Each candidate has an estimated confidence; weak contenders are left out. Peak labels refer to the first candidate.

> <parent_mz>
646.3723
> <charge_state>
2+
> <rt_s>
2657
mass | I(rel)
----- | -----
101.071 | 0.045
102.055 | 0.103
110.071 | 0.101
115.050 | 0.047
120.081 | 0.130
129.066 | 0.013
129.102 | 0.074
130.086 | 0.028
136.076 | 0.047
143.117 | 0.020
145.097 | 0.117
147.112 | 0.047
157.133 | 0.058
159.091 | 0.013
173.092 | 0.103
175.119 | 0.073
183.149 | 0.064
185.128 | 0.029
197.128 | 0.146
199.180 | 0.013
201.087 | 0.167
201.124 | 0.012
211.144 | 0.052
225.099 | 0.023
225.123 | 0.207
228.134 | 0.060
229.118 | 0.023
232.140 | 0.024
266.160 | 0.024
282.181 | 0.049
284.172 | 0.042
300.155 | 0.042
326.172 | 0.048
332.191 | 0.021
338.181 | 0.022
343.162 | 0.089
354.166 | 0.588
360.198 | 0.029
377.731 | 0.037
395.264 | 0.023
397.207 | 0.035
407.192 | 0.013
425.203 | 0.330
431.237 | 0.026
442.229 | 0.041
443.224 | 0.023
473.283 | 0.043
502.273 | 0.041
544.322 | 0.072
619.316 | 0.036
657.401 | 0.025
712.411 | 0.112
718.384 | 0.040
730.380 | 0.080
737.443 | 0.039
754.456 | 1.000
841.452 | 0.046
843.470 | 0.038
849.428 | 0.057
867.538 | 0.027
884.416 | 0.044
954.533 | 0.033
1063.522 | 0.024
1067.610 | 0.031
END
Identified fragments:
175.119: y1
232.140: y2
360.198: y3
473.283: y4
544.322: y5
657.401: y6
754.456: y7
377.731: y7²⁺
867.538: y8
1067.610: y10
225.123: b2
354.166: b3
425.203: b4
407.192: b4-H2O
197.128: a2
326.172: a3
397.207: a4
157.133: internal AI-CO
173.092: internal EA-CO
183.149: internal IP-CO
185.128: internal AI
201.087: internal EA
211.144: internal IP
282.181: internal AIP
395.264: internal AIPL
101.071: Q immonium
102.055: E immonium
Likeliest peptide: [-17.0265]-QIEAIPLALQGR
Match probability: 99%
Modifications: cyclisation to pyroglutamate on the N-terminus
Monoisotopic mass: 1290.7296 Da
Share of listed intensity explained: 67%
Taxon: Homo sapiens
Neutral mass: 1290.730 Da

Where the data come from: Organism of origin: Homo sapiens. Ions fragmented via HCD.